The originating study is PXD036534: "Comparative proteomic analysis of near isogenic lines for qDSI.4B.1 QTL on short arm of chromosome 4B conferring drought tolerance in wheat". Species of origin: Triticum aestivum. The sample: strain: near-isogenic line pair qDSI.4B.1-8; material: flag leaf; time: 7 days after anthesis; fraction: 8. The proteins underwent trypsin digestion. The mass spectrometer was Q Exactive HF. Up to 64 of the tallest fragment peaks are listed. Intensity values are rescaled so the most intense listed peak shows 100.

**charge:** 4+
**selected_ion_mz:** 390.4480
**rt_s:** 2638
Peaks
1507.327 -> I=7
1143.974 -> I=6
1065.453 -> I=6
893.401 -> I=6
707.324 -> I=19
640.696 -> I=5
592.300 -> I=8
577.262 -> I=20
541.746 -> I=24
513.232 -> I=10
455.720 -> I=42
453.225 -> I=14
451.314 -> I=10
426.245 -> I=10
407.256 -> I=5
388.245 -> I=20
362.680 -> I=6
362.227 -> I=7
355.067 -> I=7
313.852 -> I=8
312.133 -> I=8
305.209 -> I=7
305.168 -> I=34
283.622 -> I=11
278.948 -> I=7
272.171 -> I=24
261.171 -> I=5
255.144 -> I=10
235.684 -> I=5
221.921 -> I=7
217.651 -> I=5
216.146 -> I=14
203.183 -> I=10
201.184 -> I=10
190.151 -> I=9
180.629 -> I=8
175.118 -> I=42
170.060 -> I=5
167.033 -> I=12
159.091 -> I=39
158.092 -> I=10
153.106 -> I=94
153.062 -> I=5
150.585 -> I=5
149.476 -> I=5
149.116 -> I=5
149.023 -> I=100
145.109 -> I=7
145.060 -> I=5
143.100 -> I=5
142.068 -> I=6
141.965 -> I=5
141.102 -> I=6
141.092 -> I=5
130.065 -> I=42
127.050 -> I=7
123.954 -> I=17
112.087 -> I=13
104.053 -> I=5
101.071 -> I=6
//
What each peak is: 175.12 y1; 453.23 y3; 305.17 y4++; 362.68 y5++; 455.72 y6++; 513.23 y7++; 541.75 y8++; 577.26 y9++; 158.09 y1-NH3; 592.30 y4-NH3; 707.32 y5-NH3; 893.40 y6-NH3; 1065.45 y8-NH3; 104.05 imm(M); 112.09 imm(R-NH3); 159.09 imm(W); 305.21 cleaved tag
Interpretation: [iTRAQ8plex]-TAGDWDRFMR
Confidence: 0.99
Mods: an iTRAQ 8-plex tag on the N-terminus
Elemental formula: C61[13C]7H103N20[15N]O19S
Mass error: -2.3 ppm
Share of listed intensity explained: 35%
Backbone bonds with an ion: 8 of 9
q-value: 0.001
Residues whose order the peaks leave open: F8-M9